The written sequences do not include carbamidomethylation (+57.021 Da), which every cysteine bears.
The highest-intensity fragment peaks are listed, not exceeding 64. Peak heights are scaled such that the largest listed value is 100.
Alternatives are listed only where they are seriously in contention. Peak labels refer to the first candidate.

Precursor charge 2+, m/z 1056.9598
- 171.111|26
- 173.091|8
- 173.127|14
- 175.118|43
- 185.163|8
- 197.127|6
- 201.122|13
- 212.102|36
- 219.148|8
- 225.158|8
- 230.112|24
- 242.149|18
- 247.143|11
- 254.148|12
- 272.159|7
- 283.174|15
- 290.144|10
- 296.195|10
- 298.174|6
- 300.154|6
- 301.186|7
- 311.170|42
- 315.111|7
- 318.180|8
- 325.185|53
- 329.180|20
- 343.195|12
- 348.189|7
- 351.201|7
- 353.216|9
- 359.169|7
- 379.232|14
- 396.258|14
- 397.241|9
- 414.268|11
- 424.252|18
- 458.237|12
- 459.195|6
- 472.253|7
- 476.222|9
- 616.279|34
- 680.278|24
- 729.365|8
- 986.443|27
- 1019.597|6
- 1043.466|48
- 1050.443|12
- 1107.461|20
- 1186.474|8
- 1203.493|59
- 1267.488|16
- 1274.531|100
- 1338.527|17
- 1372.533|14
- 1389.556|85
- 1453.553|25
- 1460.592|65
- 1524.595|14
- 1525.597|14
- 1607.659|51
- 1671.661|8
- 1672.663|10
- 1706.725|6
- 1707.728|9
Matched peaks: y11-CH4SO at 1274.531; y12-CH4SO at 1389.556; y13-CH4SO at 1460.592; y10-CH4SO at 1203.493; b4-H2O at 325.185; y14-CH4SO at 1607.659; y9-CH4SO at 1043.466; y1 at 175.118; internal GAT-H2O at 212.102; y5-CH4SO at 616.279; y8-CH4SO at 986.443; b2 at 171.111; y12 at 1453.553; internal GAT at 230.112; y5 at 680.278; y9 at 1107.461; internal GATV at 329.180; b5-H2O at 424.252; b3 at 242.149; y11 at 1338.527; y10 at 1267.488; y13 iso1 at 1525.597; y13 at 1524.595; y8 at 1050.443; internal ATV-H2O at 254.148; b4 at 343.195; y2 at 290.144; y14 iso1 at 1672.663; y15-CH4SO iso1 at 1707.728; y3 at 476.222; internal VFA at 318.180; y6-CH4SO at 729.365; y14 at 1671.661; internal ATV at 272.159; internal CGP at 315.111; internal TVF at 348.189; y3-NH3 at 459.195; y15-CH4SO at 1706.725
Likeliest peptide: IGATVFAN[+0.9840]ACGPCIGM[+15.9949]WDR - near certain, 98%
PTMs: deamidation on N8 and oxidation on M16 | Molecular formula: C90H137N25O28S3 | Bond coverage: 14 of 18 | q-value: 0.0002 | Protein's organism: Flavobacterium johnsoniae | Order not fixed by the main ion series: I1-G2, P12-I14, G15-M16

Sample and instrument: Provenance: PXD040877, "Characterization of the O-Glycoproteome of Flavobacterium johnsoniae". Sample from Flavobacterium johnsoniae UW101. Protease: trypsin. The measurements were made on Orbitrap Fusion Lumos.